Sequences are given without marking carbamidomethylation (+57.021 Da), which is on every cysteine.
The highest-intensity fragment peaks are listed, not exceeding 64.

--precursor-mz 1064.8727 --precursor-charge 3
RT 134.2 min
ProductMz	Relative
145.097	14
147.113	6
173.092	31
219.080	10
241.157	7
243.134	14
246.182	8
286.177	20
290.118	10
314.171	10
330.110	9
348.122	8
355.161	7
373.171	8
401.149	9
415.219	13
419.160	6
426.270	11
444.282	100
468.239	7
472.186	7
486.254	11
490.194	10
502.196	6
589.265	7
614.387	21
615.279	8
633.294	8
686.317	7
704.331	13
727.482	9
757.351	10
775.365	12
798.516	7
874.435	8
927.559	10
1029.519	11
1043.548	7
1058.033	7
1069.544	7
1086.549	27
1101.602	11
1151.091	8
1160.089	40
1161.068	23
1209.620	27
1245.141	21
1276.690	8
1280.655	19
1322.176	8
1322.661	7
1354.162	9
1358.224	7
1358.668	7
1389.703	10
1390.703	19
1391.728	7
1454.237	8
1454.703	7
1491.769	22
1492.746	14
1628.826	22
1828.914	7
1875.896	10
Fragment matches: [(145.097, "a2"), (147.113, "y1"), (173.092, "b2"), (219.080, "internal AM[+15.9949]"), (243.134, "internal IE"), (246.182, "y2"), (286.177, "b3"), (290.118, "internal AM[+15.9949]A"), (314.171, "internal AIE"), (330.110, "internal EAM[+15.9949]-H2O"), (348.122, "internal EAM[+15.9949]"), (415.219, "b4"), (419.160, "internal EAM[+15.9949]A"), (426.270, "y4-H2O"), (444.282, "y4"), (468.239, "b5-H2O"), (486.254, "b5"), (614.387, "y6"), (615.279, "b6-H2O"), (633.294, "b6"), (686.317, "b7-H2O"), (704.331, "b7"), (727.482, "y7"), (757.351, "b8-H2O"), (775.365, "b8"), (798.516, "y8"), (874.435, "b9"), (927.559, "y9"), (1029.519, "y19^2"), (1058.033, "y20^2"), (1086.549, "y21^2"), (1151.091, "y22-H2O^2"), (1160.089, "y22^2"), (1209.620, "y23^2"), (1245.141, "y24^2"), (1276.690, "y12"), (1280.655, "y25^2"), (1322.176, "y26-CH4SO^2"), (1354.162, "y26^2"), (1389.703, "y27^2"), (1390.703, "y13"), (1454.237, "y28^2"), (1491.769, "y14"), (1628.826, "y15"), (1828.914, "y17")]
Possible identities:
  TAIEAM[+15.9949]AAVFGGTQSLHTNSFDEALGLPTVK [0.99]
Modified residues: oxidation on M6
Chemical formula: C140H222N36O47S
Intensity explained: 80%
Bonds covered: 23 of 30
Protein's organism: Rattus norvegicus
Neutral mass: 3191.596 Da
Order not shown by the fragments: T1-A2, T13-Q14, S15-L16, S20-D22, G26-L27, P28-T29

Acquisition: Biological source: Rattus norvegicus. Conditions of this sample: strain: Sprague-Dawley; material: liver; treatment: none (standard diet alone); dose: 0 mg/kg body weight; medium: standard diet; time: 12 weeks. enzyme=trypsin. The fragmentation method was HCD, and the measurements were made on Q Exactive.